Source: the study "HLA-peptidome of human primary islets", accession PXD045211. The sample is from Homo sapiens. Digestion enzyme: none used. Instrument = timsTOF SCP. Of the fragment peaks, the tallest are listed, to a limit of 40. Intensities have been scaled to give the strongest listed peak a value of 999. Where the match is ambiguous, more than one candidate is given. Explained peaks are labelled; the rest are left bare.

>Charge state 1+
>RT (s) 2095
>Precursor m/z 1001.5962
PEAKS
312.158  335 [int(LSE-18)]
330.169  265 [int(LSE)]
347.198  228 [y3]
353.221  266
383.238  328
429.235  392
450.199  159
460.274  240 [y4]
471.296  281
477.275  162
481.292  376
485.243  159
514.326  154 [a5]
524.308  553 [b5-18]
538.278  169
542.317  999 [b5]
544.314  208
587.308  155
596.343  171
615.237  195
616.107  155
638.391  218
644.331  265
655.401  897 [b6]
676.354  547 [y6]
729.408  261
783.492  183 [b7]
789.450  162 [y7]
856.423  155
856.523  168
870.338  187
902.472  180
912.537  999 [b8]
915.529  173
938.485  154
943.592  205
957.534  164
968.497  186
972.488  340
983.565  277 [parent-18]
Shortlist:
1. VILSEIKEA	0.90
2. LVTDLLQIS	0.05
Modified residues: none
Chemical formula: C45H80N10O15
Error: +8.4 ppm
Share of listed intensity explained: 50%
Bond coverage: 6 of 8
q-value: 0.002
Protein match: Ribosome quality control complex subunit TCF25 (TCF25, Q9BQ70)
Protein's organism: Homo sapiens
Order not shown by the fragments: V1-I2, S4-E5